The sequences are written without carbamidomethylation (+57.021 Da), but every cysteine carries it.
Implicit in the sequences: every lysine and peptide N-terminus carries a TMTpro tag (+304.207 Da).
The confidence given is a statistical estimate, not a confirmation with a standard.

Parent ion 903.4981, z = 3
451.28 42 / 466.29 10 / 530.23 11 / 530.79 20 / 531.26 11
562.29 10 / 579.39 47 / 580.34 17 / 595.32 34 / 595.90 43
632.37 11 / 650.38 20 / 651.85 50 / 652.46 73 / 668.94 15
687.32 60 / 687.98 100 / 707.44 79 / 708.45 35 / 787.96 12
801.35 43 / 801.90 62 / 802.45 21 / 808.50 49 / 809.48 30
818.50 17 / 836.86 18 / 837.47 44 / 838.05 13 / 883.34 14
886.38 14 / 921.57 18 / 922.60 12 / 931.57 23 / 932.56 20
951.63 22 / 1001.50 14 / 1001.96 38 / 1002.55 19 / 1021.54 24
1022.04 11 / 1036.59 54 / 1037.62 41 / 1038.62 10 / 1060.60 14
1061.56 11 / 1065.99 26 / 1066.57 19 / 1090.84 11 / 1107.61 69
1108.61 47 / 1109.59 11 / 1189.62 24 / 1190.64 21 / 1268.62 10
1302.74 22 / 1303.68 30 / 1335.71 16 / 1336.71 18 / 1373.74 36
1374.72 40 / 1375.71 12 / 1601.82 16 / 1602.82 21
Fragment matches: 707.44 -> y4; 1107.61 -> y8; 801.90 -> b12^2; 687.32 -> b10^2; 1036.59 -> y7; 808.50 -> y5; 1108.61 -> y8 13C; 579.39 -> y2; 451.28 -> y1; 1037.62 -> y7 13C; 1001.96 -> b16^2; 1373.74 -> b10; 708.45 -> y4 13C; 809.48 -> y5 13C; 1065.99 -> b18^2; 1189.62 -> b8; 931.57 -> b6; 1302.74 -> b9; 1190.64 -> b8 13C; 530.79 -> b7^2; 650.38 -> y3; 921.57 -> y6; 836.86 -> b13^2; 818.50 -> b5; 580.34 -> y2 13C; 1335.71 -> y10; 1601.82 -> b12; 1060.60 -> b7; 922.60 -> y6 13C; 632.37 -> b3; 1061.56 -> b7 13C; 562.29 -> y2-NH3; 466.29 -> b6^2
Sequence: DLVDALEELADLADLTGAQK
Estimated confidence: confident
Chemical formula: C106[13C]14H200N24[15N]4O41
Monoisotopic mass: 2707.4777 Da
Precursor error: -1.9 ppm
Intensity explained: 56%
Bond coverage: 15 of 19
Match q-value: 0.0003
From protein: ATP synthase subunit delta (atpH, A0A291QG59)
Protein positions: 96-115
Species: Streptomyces formicae
Precursor neutral mass: 2707.472 Da
Residues the ladder does not order: D1-V3, D4-A5, D11-L12

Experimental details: The sample material stems from Streptomyces formicae. The sample: material: whole-cell biomass; medium: SFM agar; time: 5 days growth. Protein cleavage by trypsin. Acquired on Orbitrap Eclipse with CID. The fragment scans are low resolution (about ±0.5 m/z).